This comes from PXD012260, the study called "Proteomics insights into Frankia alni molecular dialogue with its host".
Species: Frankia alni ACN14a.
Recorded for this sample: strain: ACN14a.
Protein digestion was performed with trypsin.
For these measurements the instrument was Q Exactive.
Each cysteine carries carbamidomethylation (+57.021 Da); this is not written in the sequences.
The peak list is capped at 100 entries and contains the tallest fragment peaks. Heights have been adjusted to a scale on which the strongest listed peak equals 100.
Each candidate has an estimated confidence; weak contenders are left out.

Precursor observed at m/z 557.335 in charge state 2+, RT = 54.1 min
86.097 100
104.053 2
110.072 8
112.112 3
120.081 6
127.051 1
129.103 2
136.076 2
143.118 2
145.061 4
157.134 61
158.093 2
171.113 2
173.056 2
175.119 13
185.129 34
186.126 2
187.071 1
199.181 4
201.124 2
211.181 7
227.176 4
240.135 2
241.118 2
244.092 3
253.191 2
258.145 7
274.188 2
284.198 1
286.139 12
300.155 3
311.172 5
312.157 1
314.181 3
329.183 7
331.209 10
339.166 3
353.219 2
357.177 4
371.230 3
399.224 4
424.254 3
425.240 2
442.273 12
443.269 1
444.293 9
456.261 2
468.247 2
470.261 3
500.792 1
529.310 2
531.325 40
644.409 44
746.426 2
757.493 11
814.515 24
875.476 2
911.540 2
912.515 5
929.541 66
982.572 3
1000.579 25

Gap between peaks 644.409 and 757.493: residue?
It works out to 113.084, which fits leucine or isoleucine (L/I) (residue mass 113.084).

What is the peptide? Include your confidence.
LAN(+0.98)GLLSLGVR (confidence 0.99)

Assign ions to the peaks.
86.097: L/I immonium
143.118: internal GL-CO
145.061: internal N(+0.98)G-CO
157.134: a2
158.093: y1-NH3
171.113: internal GL
173.056: internal N(+0.98)G
175.119: y1
185.129: b2
187.071: internal AN(+0.98)
199.181: internal LL-CO
201.124: internal LS
227.176: internal LL
240.135: internal SLG-H2O
244.092: internal AN(+0.98)G
258.145: internal SLG
274.188: y2
284.198: internal GLL
286.139: internal N(+0.98)GL
300.155: b3
314.181: y3-NH3
329.183: a4
331.209: y3
339.166: b4-H2O
357.177: b4
371.230: internal GLLS
399.224: internal N(+0.98)GLL
444.293: y4
470.261: b5
500.792: y10^2
531.325: y5
644.409: y6
757.493: y7
814.515: y8
912.515: y9-NH3
929.541: y9
982.572: y10-H2O
1000.579: y10

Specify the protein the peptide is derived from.
Acetate--CoA ligase (acs, Q0RDF8), residues 160 to 170.

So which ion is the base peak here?
m/z 86.097 is labelled L/I immonium, which refers to the immonium ion of leucine or isoleucine.

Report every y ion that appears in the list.
y1, y2, y3, y4, y5, y6, y7, y8, y9 and y10.

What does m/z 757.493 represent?
The peak at m/z 757.493 is y7: the last 7 residues (LLSLGVR), charge 1+.